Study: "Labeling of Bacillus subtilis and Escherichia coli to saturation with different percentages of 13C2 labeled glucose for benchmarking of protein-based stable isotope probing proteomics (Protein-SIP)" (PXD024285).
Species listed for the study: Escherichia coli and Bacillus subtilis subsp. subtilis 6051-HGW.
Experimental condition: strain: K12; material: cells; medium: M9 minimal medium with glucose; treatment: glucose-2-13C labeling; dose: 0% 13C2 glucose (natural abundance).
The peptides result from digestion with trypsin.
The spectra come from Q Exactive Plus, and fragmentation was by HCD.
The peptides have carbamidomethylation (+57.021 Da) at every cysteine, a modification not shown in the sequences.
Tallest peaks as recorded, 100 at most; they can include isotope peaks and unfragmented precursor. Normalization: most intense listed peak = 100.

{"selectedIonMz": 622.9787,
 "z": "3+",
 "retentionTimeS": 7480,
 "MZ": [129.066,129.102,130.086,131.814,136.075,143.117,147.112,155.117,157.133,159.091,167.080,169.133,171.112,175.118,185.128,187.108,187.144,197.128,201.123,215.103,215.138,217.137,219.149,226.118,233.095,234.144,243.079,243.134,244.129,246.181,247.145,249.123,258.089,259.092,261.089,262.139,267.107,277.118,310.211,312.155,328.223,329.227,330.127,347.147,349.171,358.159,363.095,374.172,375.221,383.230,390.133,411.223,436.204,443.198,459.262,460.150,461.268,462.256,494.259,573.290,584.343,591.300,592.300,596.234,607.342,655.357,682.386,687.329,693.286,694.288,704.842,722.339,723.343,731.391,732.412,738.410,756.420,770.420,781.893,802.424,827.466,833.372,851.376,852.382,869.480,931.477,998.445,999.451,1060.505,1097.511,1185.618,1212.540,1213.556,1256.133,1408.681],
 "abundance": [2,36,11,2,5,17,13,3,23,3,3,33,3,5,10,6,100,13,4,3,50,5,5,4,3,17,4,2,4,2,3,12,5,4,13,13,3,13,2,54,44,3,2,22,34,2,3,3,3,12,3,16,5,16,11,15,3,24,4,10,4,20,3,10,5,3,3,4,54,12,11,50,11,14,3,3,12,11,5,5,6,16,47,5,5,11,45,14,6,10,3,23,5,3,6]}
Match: TIIMPVDVFEMELSDK
Probability: 0.99
PTMs: none
Calculated monoisotopic mass: 1865.9155 Da
Intensity explained: 68%
Protein: Universal stress protein G (uspG, Q8XBT3)
Protein's organism: Escherichia coli
Observed mass: 1865.914 Da
Stretches of unproven order: T1-I2, P5-V6
Peak identities:
- y1-18, 129.102
- y1-17, 130.086
- y1, 147.112
- int(VD-28), 187.108
- a2, 187.144
- b2-18, 197.128
- int(LS), 201.123
- int(VD), 215.103
- b2, 215.138
- int(VF-28), 219.149
- int(EM-28), 233.095
- int(EM-18), 243.079
- int(EL), 243.134
- y2-18, 244.129
- int(VF), 247.145
- int(FE-28), 249.123
- int(EM), 261.089
- y2, 262.139
- int(FE), 277.118
- b3-18, 310.211
- int(PVD), 312.155
- b3, 328.223
- b3 isotope, 329.227
- y3, 349.171
- int(MEL), 374.172
- int(EME), 390.133
- int(PVDV), 411.223
- int(MPVD), 443.198
- b4, 459.262
- y4, 462.256
- y5-18, 573.290
- y5, 591.300
- y5 isotope, 592.300
- int(PVDVFE), 687.329
- y12^2+, 704.842
- y6, 722.339
- y6 isotope, 723.343
- b7, 770.420
- y7-18, 833.372
- y7, 851.376
- y7 isotope, 852.382
- b8, 869.480
- y8, 998.445
- y8 isotope, 999.451
- y9, 1097.511
- y10, 1212.540
- y12, 1408.681